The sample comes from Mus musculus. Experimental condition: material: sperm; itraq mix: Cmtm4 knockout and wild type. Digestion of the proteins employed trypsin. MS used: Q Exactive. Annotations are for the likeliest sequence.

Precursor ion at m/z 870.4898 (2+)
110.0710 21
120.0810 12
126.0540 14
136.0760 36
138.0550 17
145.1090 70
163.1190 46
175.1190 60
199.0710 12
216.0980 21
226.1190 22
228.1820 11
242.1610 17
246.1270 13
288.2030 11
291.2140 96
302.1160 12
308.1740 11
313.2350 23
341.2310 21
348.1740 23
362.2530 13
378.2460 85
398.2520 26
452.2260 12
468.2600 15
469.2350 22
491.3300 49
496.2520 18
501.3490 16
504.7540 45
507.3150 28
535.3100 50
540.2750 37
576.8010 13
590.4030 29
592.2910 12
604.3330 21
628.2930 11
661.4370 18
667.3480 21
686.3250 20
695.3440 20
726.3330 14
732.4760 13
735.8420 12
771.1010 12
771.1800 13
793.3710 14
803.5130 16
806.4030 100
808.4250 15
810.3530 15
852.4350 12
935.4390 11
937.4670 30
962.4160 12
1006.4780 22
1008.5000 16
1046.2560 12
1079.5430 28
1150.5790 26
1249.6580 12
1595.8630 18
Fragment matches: 291.2140 -> y1, 378.2460 -> y2, 491.3300 -> y3, 590.4030 -> y4, 661.4370 -> y5, 732.4760 -> y6, 803.5130 -> y7, 242.1610 -> b1, 341.2310 -> b2, 398.2520 -> b3, 535.3100 -> b4, 695.3440 -> b5, 808.4250 -> b6, 937.4670 -> b7, 469.2350 -> b7^2, 1008.5000 -> b8, 504.7540 -> b8^2, 1079.5430 -> b9, 540.2750 -> b9^2, 1150.5790 -> b10, 1249.6580 -> b11, 313.2350 -> a2, 507.3150 -> a4, 667.3480 -> a5, 110.0710 -> imm(H), 145.1090 -> tag ion
Hits:
1. [+144.1021]-PVGHC[+57.0215]LEAAAVLSK[+144.1021] [very high]
PTMs: an iTRAQ 4-plex tag on the N-terminus, carbamidomethylation on C5 and an iTRAQ 4-plex tag on K14; Formula: C71[13C]6H130N20[15N]2O21S; Bond coverage: 13 of 13; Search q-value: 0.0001; Protein match: Pyruvate dehydrogenase E1 component subunit beta, mitochondrial (Pdhb, Q9D051); Position in protein: 245-258; Residues whose order the peaks leave open: none